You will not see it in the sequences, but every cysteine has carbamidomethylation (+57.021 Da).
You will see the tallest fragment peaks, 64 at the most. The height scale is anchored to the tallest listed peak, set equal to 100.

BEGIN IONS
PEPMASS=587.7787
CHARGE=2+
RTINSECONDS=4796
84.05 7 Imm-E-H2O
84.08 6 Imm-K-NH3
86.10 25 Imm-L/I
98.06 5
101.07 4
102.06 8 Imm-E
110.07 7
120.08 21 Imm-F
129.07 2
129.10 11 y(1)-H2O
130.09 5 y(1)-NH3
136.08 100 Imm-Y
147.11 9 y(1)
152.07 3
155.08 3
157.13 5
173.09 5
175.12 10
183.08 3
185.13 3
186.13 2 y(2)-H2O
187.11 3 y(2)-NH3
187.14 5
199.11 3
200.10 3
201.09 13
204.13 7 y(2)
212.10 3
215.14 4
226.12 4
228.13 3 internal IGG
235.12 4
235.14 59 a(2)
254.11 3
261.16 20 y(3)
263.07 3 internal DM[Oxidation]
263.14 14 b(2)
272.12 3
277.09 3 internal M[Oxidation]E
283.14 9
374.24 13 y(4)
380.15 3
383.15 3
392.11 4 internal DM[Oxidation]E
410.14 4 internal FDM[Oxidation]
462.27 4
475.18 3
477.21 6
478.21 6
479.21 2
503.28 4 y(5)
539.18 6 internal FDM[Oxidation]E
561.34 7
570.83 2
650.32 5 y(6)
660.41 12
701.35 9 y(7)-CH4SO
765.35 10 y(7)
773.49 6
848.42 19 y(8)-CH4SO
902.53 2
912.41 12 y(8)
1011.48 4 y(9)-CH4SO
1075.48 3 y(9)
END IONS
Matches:
* VYFDM[Oxidation]EIGGK - firm
Mods: oxidation on M5
Calculated mass: 1173.5376 Da
Bonds covered: 9 of 9
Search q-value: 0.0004
From protein: Peptidyl-prolyl cis-trans isomerase 5 (cyn-5, P52013)
Residues: 31-40
Organism: Caenorhabditis elegans
Neutral mass: 1173.543 Da
Residues whose order the peaks leave open: none

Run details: Organisms in this study: Caenorhabditis elegans and Homo sapiens. The proteins underwent trypsin digestion. Mass spectrometer: Q Exactive HF. Fragmentation method: HCD.